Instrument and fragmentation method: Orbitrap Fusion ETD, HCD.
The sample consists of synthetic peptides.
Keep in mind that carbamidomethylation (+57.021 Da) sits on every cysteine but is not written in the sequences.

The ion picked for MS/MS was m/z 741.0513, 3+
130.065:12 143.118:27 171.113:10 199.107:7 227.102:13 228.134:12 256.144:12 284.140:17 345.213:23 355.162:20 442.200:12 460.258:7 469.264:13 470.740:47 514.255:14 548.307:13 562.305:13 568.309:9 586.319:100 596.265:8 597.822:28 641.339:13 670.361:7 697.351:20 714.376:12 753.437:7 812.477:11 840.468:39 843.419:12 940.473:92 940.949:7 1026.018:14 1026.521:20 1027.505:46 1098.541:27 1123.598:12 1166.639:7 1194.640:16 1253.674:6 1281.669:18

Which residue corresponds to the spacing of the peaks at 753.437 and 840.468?
Between the peaks lies a gap of 87.031, matching serine (S), for which the residue mass is 87.032.

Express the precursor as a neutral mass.
Subtract 1.00728 from the m/z and multiply the result by 3: 2220.132 Da.

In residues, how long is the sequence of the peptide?
Its length is 21 residues.

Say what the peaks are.
y3 +PTK 345.213; y6 +PGS 586.319; y7 +Q 714.376; y8 +E 843.419; y9 +P 940.473; y9 2+ 470.740; y10 +S 1027.505; y10 2+ 514.255; y11 +A 1098.541; y19 2+ 1026.018; b2 +GL 171.113; b3 +G 228.134; b7 753.437; b8 +S 840.468; b10 +PW 1123.598; b10 2+ 562.305; b11 +A 1194.640; b11 2+ 597.822; b12 +S 1281.669; b12 2+ 641.339; y6-H2O 568.309; y7-NH3 697.351; b9-H2O 2+ 460.258; a2 143.118; a8 812.477; a11 1166.639; a12 1253.674; internal-PT 199.107; internal-PE 227.102; internal-PW-CO 256.144; internal-PW 284.140; internal-PEQ 355.162; internal-SPEQ 442.200; internal-PEQPGS 596.265; y19 2+ isotope 1026.521

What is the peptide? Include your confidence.
GLGLQRQSPWASPEQPGSPTK
Assignment confidence: very high
Runners-up: none in contention

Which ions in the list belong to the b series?
b2, b3, b7, b8, b10, b11 and b12.

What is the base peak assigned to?
m/z: 586.319 | Ion: y6 | Description: the last 6 residues (PGSPTK), charge 1+

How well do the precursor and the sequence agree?
By calculation the m/z is 741.0502, which means an error of +1.5 ppm.

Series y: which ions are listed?
y3, y6, y7, y8, y9, y10, y11 and y19.